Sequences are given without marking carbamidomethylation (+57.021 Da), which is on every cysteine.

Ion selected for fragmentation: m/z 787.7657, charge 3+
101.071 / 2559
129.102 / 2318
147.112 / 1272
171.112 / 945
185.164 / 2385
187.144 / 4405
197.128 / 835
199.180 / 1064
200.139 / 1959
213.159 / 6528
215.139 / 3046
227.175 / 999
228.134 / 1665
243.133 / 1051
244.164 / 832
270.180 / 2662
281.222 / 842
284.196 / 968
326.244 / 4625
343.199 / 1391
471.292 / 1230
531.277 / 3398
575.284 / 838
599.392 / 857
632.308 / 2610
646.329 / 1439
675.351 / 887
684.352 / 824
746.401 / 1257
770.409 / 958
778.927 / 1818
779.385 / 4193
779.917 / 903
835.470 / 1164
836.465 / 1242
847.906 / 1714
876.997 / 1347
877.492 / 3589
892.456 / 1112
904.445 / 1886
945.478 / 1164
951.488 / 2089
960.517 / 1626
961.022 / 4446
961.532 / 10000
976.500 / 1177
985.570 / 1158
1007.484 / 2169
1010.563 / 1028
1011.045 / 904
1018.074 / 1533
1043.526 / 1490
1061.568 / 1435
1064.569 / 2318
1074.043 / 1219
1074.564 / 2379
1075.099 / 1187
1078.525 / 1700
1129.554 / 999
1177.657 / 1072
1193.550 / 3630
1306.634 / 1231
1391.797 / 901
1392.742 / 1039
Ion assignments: 147.112 (y1 +K), 471.292 (y4 +PNL), 599.392 (y5 +K), 778.927 (y14^2+), 835.470 (y15^2+ +I), 960.517 (y17^2+ +SY), 215.139 (b2 +TL), 343.199 (b3 +Q), 129.102 (y1-H2O), 770.409 (y14-NH3^2+), 197.128 (b2-H2O), 187.144 (a2), 101.071 (imm(Q))
Match: TLQVSYIGMQTQEVAIKPNLK, probability 0.90
Modifications: none | Elemental formula: C105H177N27O32S | Calculated monoisotopic mass: 2360.2774 Da | Precursor mass error: -0.9 ppm | Bond coverage: 8 of 20 | Source protein: TonB-dependent Receptor Plug Domain protein (BILFYP9_00454, A0A6N2R4F3) | Protein positions: 67-87 | Observed mass: 2360.275 Da | Order not shown by the fragments: T1-L2, S5-Y6, G8-I16, P18-L20
Probable co-eluting peptide: VGLLDADIFGPSM(ox)PK, charge 2, m/z 788.40; its peaks: 244.164 (y2), 270.180 (b3), 575.284 (y5), 632.308 (y6), 684.352 (b7), 892.456 (y8), 1007.484 (y9), 1078.525 (y10), 1193.550 (y11), 1306.634 (y12)

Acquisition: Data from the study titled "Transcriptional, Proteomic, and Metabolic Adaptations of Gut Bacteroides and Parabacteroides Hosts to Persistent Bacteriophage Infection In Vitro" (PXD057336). Digestion: trypsin. The fragmentation method was HCD, and the measurements were made on Orbitrap Exploris 480.